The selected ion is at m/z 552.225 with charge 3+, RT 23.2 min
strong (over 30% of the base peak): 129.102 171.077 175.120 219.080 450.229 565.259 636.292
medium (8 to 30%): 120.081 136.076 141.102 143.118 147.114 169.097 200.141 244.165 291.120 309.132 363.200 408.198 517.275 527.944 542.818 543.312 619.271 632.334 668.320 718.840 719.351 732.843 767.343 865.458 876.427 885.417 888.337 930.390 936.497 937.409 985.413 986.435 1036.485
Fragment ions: y(1) 175.120; y(3) 363.200; y(4) 450.229; y(5) 565.259; y(6) 636.292; y(7) 767.343; y(11)++ 619.271; b(8) 888.337; y(9)-CH4SO 937.409; a(2) 219.080; int(GNH) 309.132; int(GNHV) 408.198
Ranking:
#1 DMGNHVSM[+15.9949]MADSTSR (0.60)
#2 DM[+15.9949]GNHVSMMADSTSR (0.40)
The site of the modification is ambiguous.
Measured neutral mass: 1653.653 Da

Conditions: Digestion of the proteins employed trypsin. For these measurements the instrument was Q Exactive HF.